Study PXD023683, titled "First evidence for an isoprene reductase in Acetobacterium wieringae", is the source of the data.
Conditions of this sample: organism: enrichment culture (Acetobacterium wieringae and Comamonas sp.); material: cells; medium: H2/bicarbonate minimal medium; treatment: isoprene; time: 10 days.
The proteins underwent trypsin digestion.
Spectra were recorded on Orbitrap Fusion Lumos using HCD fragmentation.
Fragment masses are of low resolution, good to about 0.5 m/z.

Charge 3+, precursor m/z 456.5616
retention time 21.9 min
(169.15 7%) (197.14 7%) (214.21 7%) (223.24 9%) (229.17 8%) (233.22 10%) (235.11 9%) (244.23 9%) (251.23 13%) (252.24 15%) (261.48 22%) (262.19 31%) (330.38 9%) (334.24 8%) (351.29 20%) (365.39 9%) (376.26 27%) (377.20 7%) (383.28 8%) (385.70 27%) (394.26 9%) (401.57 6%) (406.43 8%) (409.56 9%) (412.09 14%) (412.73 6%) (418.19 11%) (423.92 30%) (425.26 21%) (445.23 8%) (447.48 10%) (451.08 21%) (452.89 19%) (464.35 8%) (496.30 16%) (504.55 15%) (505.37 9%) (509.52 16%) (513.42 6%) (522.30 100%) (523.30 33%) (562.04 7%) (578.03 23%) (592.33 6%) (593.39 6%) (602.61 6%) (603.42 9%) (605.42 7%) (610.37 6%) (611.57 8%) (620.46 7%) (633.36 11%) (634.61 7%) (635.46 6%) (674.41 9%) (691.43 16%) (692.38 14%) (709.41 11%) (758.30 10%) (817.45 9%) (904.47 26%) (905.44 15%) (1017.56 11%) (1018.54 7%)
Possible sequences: {"VNHLSSAHPYDK": 0.99}
Modified residues: none
Elemental formula: C60H90N18O19
Bonds covered: 9 of 11
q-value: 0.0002
Order not shown by the fragments: V1-N2, S6-A7
Fragment assignments: b2-17 197.14, b2 214.21, y6(3+) or y2-18 244.23, y2 262.19, y5(2+) 330.38, b3-17 334.24, b3 351.29, y7(2+) 409.56, b8(2+) 423.92, y3 425.26, y8(2+) 452.89, b4 464.35, y9(2+) 509.52, y4 522.30, y4 isotope 523.30, y10(2+) 578.03, b11(2+) 611.57, b6-18 620.46, b7-18 691.43, b7 709.41, y7 817.45, y8 904.47, y8 isotope 905.44, y9 1017.56, y9 isotope 1018.54